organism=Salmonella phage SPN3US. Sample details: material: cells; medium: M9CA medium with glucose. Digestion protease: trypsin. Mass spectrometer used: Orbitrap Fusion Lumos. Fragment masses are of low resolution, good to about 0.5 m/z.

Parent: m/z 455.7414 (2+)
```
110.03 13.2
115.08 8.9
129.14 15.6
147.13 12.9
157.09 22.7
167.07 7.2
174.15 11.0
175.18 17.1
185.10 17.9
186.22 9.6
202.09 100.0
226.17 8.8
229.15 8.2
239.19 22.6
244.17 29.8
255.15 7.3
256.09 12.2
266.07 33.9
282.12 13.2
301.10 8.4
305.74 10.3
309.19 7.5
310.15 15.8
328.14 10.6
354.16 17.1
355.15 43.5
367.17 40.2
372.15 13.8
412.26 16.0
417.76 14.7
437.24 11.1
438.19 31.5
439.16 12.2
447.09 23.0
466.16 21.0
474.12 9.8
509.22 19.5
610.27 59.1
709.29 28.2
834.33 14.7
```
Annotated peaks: 147.13 (y1 +K), 244.17 (y2 +P), 372.15 (y3 +Q), 509.22 (y4 +H), 255.15 (y4^2), 610.27 (y5 +T), 305.74 (y5^2), 709.29 (y6 +V), 355.15 (y6^2), 412.26 (y7^2 +N), 202.09 (b2 +SN), 301.10 (b3 +V), 129.14 (y1-H2O), 226.17 (y2-H2O), 354.16 (y3-H2O), 185.10 (b2-NH3), 174.15 (a2), 110.03 (imm(H))
ID: SNVTHQPK
Estimated probability: 99%
Mods: none
Molecular formula: C38H63N13O13
Cleavages seen: 7 of 7
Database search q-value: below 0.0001
Stretches of unproven order: none